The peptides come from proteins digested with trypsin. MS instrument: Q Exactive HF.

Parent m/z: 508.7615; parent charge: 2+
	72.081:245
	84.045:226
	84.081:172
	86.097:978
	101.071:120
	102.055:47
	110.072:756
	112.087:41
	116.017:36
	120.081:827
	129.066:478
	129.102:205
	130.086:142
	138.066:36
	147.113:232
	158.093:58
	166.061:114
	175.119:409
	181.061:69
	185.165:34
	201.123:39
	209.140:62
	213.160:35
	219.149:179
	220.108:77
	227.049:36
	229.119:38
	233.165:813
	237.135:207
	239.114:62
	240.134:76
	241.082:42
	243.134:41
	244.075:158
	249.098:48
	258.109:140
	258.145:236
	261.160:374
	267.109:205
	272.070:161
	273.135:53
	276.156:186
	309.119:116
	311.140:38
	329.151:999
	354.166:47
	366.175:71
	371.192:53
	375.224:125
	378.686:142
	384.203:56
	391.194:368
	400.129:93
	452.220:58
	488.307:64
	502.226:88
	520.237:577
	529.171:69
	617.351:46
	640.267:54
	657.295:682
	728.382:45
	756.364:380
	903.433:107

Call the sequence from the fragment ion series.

Precursor at m/z 508.7615 and 2+, hence neutral mass 1015.508 Da.

Reading the y ions from the C-terminus, with water plus a proton (19.018) as the start:
y1 175.119: +156.101 = R
y3 391.194: +216.075 = a mass that would fit D + T, or E + S
y4 520.237: +129.043 = E
y5 657.295: +137.058 = H
y6 756.364: +99.069 = V
y7 903.433: +147.069 = F
MH+ exceeds the last y ion by 113.08, corresponding to L/I

Combined: LFVHE[gap 216.075]R. These steps give only the mass of each gap. I and L are not distinguished.

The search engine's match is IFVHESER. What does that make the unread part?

216.075 Da is SE, whose residues add up to 216.075.
The whole peptide comes to 1015.509 Da, against 1015.508 measured.

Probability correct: 0.99
Identified fragments: 175.119 (y(1)); 391.194 (y(3)); 520.237 (y(4)); 657.295 (y(5)); 329.151 (y(5)^2+); 756.364 (y(6)); 378.686 (y(6)^2+); 903.433 (y(7)); 452.220 (y(7)^2+); 261.160 (b(2)); 158.093 (y(1)-17); 502.226 (y(4)-18); 640.267 (y(5)-17); 233.165 (a(2)); 209.140 (int. VH-28); 237.135 (int. VH); 239.114 (int. HE-28); 249.098 (int. HE-18); 267.109 (int. HE); 366.175 (int. VHE); 384.203 (int. FVH); 72.081 (V immonium); 84.045 (E-18 immonium); 86.097 (L/I immonium); 102.055 (E immonium); 110.072 (H immonium); 112.087 (R-17 immonium); 120.081 (F immonium)